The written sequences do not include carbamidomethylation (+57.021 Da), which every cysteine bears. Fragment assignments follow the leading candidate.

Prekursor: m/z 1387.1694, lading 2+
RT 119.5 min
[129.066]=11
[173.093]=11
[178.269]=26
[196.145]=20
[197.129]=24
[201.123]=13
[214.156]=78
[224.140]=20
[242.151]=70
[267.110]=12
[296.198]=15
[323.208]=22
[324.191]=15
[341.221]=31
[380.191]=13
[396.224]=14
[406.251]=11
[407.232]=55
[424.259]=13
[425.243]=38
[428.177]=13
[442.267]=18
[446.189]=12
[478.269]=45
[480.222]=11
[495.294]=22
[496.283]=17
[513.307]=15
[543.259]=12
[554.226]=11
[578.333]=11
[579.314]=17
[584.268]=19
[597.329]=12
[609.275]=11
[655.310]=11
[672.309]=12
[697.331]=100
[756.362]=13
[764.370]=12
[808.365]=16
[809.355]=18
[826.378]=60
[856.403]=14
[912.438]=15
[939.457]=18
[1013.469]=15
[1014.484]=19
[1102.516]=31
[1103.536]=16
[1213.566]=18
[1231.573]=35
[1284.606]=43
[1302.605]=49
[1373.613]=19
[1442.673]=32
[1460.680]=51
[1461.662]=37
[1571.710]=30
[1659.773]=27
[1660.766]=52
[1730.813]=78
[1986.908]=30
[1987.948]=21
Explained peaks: 173.093: int(TA), 201.123: int(VT), 214.156: a2, 224.140: b2-H2O, 242.151: b2, 267.110: int(EH), 323.208: b3-H2O, 324.191: b3-NH3, 341.221: b3, 424.259: b4-H2O, 425.243: b4-NH3, 442.267: b4, 480.222: int(HLND), 495.294: b5-H2O, 496.283: b5-NH3, 513.307: b5, 543.259: int(YIEH), 597.329: b6-NH3, 697.331: y6, 808.365: y7-H2O, 809.355: y7-NH3, 826.378: y7, 912.438: b10-H2O, 939.457: y8, 1102.516: y9, 1213.566: y10-H2O, 1231.573: y10, 1284.606: y11-H2O, 1302.605: y11, 1442.673: y13-H2O, 1460.680: y13, 1571.710: y14-NH3, 1659.773: y15, 1660.766: y15 isotope, 1730.813: y16, 1987.948: y19
Peptide call: QIVTATGDGSIAAQSAAEYIEHLNDQA
Reliability: almost certain, 99%
Other contenders: none
Calculated mass: 2772.3202 Da; Mass error: +1.4 ppm; Explained intensity: 68%; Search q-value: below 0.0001; Neutral mass: 2772.324 Da; Order not shown by the fragments: Q1-I2, T6-D8, G9-I11, A13-Q14, S15-A16, H22-A27

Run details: Sample from Staphylococcus aureus. For digestion, trypsin was used. Instrument for these spectra: Orbitrap Fusion Lumos.